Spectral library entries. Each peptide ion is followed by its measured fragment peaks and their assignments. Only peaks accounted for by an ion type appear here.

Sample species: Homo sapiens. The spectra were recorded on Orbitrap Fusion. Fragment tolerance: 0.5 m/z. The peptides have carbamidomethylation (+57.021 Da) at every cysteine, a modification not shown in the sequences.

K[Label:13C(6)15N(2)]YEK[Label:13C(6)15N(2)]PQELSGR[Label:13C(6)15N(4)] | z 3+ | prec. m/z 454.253
136.11	302	imm Y
185.13	134	y1
329.13	197	y3
398.59	194	y7²⁺
429.23	83	b3
442.26	263	y4
448.33	93	prec-H2O³⁺
466.88	230	y8²⁺
522.27	85	y9-H2O²⁺
553.26	80	y5-H2O
571.32	290	y5
612.64	81	y10²⁺
699.34	147	y6
796.41	999	y7
797.37	365	y7 13C
932.49	96	y8
Match confidence: near certain

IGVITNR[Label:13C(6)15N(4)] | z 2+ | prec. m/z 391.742
143.04	112	a2
167.07	146	y1-H2O
171.07	254	b2
185.07	463	y1
270.13	96	b3
281.09	151	y2-H2O
299.11	93	y2
365.13	124	b4-H2O
382.17	207	y3-H2O
400.19	393	y3
495.25	91	y4-H2O
513.28	538	y4
514.30	76	y4 13C
612.33	221	y5
613.35	52	y5 13C
651.36	65	y6-H2O
669.37	999	y6
670.40	273	y6 13C
Match confidence: near certain

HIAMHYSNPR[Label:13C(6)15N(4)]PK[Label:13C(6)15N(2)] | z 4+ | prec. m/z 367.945
136.07	999	imm Y
155.05	239	y1
223.10	512	a2
251.09	357	b2
252.08	280	y2
295.70	238	b5²⁺
304.15	528	b3-H2O
322.15	458	b3
400.25	108	y3-H2O
453.20	238	b4
497.24	147	y4-H2O
515.30	346	y4
629.38	109	y5
716.33	229	y6
879.42	110	y7
Match confidence: near certain